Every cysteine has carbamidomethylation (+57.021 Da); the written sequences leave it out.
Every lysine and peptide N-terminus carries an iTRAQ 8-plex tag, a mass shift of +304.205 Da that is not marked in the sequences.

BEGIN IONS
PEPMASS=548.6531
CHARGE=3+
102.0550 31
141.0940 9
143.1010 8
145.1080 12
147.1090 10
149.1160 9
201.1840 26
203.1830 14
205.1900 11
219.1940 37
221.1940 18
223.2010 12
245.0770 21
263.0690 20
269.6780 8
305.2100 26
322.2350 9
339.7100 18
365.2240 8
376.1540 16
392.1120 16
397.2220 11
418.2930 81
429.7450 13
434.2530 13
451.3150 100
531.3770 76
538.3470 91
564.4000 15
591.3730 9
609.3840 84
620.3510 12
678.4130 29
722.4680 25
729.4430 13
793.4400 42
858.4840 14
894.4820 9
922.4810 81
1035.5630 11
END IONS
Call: LIM(ox)DELASK
Probability: 99%
Molecular formula: C58[13C]14H126N16[15N]2O22S; Precursor error: -3.1 ppm; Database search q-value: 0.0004; Species: Phaeodactylum tricornutum
Ion assignments: 451.3150: y1, 538.3470: y2, 269.6780: y2 2+, 609.3840: y3, 722.4680: y4, 418.2930: b1, 531.3770: b2, 678.4130: b3, 793.4400: b4, 922.4810: b5, 1035.5630: b6, 591.3730: y3-H2O, 729.4430: b4-CH4SO, 858.4840: b5-CH4SO, 894.4820: a5, 245.0770: internal-DE, 263.0690: internal-M(ox)D, 376.1540: internal-IM(ox)D, 392.1120: internal-M(ox)DE, 102.0550: immonium E, 305.2100: tag ion

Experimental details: Biological source: Phaeodactylum tricornutum. Recorded for this sample: material: cells. Digestion of the proteins employed trypsin. Data were collected on LTQ Orbitrap Velos.